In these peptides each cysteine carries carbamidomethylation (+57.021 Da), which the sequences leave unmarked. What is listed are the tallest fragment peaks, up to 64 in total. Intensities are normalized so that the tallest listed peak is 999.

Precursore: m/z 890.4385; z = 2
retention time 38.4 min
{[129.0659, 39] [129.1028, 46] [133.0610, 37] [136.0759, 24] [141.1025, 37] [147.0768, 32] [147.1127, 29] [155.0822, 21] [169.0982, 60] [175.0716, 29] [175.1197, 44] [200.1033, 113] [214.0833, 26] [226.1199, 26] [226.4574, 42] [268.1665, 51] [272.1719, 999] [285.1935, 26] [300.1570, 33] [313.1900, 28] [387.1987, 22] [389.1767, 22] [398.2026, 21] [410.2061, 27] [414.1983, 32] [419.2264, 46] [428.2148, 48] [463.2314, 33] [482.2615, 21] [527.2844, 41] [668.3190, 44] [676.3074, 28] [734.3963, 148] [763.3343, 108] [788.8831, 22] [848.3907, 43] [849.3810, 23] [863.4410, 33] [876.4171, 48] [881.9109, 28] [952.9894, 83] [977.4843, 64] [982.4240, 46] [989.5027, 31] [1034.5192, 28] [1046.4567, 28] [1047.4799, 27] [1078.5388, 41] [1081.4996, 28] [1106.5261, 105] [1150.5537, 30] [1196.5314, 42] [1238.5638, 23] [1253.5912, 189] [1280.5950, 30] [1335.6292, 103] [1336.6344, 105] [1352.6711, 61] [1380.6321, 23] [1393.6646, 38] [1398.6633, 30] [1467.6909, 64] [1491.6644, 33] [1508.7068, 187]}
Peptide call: GAALDVFENEPHIDPR (prob. 99%)
Mods: none | Precursor error: +2.1 ppm | Matched intensity: 64% | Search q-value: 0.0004 | Neutral mass: 1778.862 Da | Order taken from the database: G1-A2, P11-H12
Peak annotations:
mz,ion
175.1197,y1
272.1719,y2
387.1987,y3
734.3963,y6
863.4410,y7
977.4843,y8
1106.5261,y9
1253.5912,y10
1352.6711,y11
1467.6909,y12
129.0659,b2
200.1033,b3
313.1900,b4
428.2148,b5
527.2844,b6
1280.5950,b12
1508.7068,b14
1335.6292,y11-NH3
668.3190,y11-NH3++
410.2061,b5-H2O
285.1935,a4
300.1570,int(ALD)
463.2314,int(PHID)
1336.6344,y11-NH3 isotope

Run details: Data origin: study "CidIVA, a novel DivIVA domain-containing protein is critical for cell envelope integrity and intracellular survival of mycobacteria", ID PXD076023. Experimental condition: organism: Mycobacterium smegmatis; material: cell lysate immunoprecipitate; treatment: anti-FLAG pull-down; time: 12 h growth. Protein digestion was performed with trypsin. Mass spectrometer orbitrap, fragmentation HCD.